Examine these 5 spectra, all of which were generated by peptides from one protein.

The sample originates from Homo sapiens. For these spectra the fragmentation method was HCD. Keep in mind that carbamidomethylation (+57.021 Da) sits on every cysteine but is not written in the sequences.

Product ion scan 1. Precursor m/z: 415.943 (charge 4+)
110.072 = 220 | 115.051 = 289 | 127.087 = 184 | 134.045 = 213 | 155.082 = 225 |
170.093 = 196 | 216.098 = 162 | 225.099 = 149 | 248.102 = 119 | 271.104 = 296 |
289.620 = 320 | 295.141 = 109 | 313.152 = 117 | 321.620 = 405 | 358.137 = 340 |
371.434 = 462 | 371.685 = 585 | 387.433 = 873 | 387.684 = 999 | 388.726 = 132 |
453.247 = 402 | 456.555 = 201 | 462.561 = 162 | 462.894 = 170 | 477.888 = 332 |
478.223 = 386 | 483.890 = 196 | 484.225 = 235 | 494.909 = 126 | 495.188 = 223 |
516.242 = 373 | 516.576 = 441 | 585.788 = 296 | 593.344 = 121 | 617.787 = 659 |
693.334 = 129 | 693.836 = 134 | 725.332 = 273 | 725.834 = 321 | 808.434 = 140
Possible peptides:
1. GGPGGTPRPIEM[+15.9949]HSHD (prob. 99%)
Peaks accounted for: {"134.045": "y1", "271.104": "y2", "358.137": "y3", "248.102": "y4++", "321.620": "y5++", "617.787": "y10++", "725.332": "y13++", "483.890": "y13+++", "516.242": "y14+++", "387.433": "y14++++", "115.051": "b2", "289.620": "y5-CH4SO++", "585.788": "y10-CH4SO++", "693.334": "y13-CH4SO++", "216.098": "internal-GGT", "313.152": "internal-PGGT", "593.344": "internal-PRPIE", "110.072": "immonium H", "387.684": "y14++++ iso1", "484.225": "y13+++ iso1", "516.576": "y14+++ iso1", "693.836": "y13-CH4SO++ iso1", "725.834": "y13++ iso1"}

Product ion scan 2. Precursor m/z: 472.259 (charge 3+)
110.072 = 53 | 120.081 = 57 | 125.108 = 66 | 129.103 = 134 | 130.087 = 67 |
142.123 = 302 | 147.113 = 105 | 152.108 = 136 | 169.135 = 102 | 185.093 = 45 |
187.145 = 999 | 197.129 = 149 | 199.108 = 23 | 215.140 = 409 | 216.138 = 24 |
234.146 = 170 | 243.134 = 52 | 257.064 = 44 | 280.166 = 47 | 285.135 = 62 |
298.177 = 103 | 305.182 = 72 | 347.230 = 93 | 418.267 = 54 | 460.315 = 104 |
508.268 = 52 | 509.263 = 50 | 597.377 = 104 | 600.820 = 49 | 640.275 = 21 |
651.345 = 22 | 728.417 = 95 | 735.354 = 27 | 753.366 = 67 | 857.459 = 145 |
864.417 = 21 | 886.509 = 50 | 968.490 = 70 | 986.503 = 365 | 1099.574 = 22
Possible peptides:
1. LTTIEEMHLLSK (prob. 99%)
Peaks accounted for: {"147.113": "y1", "234.146": "y2", "347.230": "y3", "460.315": "y4", "597.377": "y5", "728.417": "y6", "857.459": "y7", "986.503": "y8", "600.820": "y10++", "651.345": "y11++", "215.140": "b2", "129.103": "y1-H2O", "130.087": "y1-NH3", "216.138": "y2-H2O", "968.490": "y8-H2O", "197.129": "b2-H2O", "298.177": "b3-H2O", "187.145": "a2", "243.134": "internal-IE", "110.072": "immonium H"}

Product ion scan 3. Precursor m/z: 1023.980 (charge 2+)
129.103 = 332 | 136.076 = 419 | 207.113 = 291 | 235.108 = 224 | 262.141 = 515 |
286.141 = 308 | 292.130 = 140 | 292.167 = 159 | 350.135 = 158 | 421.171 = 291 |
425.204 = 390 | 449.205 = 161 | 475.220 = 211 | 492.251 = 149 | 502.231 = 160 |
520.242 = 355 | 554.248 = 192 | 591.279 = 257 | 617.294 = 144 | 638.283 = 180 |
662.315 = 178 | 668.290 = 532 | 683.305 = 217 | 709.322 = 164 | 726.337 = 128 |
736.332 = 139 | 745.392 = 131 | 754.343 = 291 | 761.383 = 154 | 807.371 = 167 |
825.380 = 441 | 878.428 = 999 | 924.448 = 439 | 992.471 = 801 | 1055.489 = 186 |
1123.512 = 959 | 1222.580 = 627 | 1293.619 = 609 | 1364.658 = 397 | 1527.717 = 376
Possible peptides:
1. AYGEVYAAVMNPINEYKD (prob. 99%)
Peaks accounted for: {"262.141": "y2", "425.204": "y3", "554.248": "y4", "668.290": "y5", "878.428": "y7", "992.471": "y8", "1123.512": "y9", "1222.580": "y10", "1293.619": "y11", "1364.658": "y12", "1527.717": "y13", "235.108": "b2", "292.130": "b3", "421.171": "b4", "520.242": "b5", "683.305": "b6", "754.343": "b7", "825.380": "b8", "924.448": "b9", "1055.489": "b10", "502.231": "b5-H2O", "736.332": "b7-H2O", "807.371": "b8-H2O", "207.113": "a2", "286.141": "internal-GEV", "292.167": "internal-YK", "350.135": "internal-YGE", "449.205": "internal-YGEV", "617.294": "internal-PINEY", "745.392": "internal-PINEYK", "136.076": "immonium Y"}

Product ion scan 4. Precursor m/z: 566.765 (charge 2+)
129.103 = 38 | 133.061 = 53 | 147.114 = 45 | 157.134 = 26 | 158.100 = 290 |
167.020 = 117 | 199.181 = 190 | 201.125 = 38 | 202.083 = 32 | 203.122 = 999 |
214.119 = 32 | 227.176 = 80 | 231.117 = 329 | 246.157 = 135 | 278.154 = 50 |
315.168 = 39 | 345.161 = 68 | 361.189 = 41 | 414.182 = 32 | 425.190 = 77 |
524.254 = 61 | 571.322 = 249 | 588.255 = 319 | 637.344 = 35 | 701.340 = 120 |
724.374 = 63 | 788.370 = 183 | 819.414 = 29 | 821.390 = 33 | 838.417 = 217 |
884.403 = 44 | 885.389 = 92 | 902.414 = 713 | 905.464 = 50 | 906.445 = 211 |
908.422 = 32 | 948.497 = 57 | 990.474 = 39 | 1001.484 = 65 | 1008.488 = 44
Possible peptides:
1. MVNSLYM[+15.9949]MK (prob. 95%)
Peaks accounted for: {"147.114": "y1", "278.154": "y2", "425.190": "y3", "588.255": "y4", "701.340": "y5", "788.370": "y6", "902.414": "y7", "1001.484": "y8", "231.117": "b2", "345.161": "b3", "129.103": "y1-H2O", "524.254": "y4-CH4SO", "637.344": "y5-CH4SO", "724.374": "y6-CH4SO", "838.417": "y7-CH4SO", "884.403": "y7-H2O", "885.389": "y7-NH3", "414.182": "b4-H2O", "203.122": "a2", "201.125": "internal-SL", "202.083": "internal-NS", "214.119": "internal-VN", "315.168": "internal-NSL"}

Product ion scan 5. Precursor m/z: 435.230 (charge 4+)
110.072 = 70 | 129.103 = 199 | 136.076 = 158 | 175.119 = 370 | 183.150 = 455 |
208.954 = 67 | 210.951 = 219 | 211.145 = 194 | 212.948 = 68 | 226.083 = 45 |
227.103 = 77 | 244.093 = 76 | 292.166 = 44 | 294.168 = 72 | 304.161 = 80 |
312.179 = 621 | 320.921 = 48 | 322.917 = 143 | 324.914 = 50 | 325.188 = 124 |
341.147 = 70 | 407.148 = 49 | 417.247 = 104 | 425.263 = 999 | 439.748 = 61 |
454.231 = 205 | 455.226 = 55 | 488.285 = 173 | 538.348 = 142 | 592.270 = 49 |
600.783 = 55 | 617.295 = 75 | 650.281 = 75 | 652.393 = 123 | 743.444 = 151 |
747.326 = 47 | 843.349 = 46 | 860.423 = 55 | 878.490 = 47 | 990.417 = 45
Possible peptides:
1. PINEYKDPENILHR (prob. 99%)
Peaks accounted for: {"175.119": "y1", "312.179": "y2", "425.263": "y3", "538.348": "y4", "652.393": "y5", "878.490": "y7", "439.748": "y7++", "211.145": "b2", "325.188": "b3", "454.231": "b4", "617.295": "b5", "860.423": "b7", "600.783": "b10++", "294.168": "y2-H2O", "592.270": "b10-NH3++", "183.150": "a2", "226.083": "internal-NE-H2O", "227.103": "internal-PE", "244.093": "internal-NE", "292.166": "internal-YK", "341.147": "internal-PEN", "110.072": "immonium H", "136.076": "immonium Y"}

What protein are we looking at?
Conserved oligomeric Golgi complex subunit 6 (COG6, Q9Y2V7).

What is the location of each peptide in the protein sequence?
GGPGGTPRPIEMHSHD (288-303), LTTIEEMHLLSK (400-411), MVNSLYMMK (501-509), AYGEVYAAVMNPINEYKD (623-640), PINEYKDPENILHR (634-647).

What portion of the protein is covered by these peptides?
Coverage: 62 of 657 residues, 9%.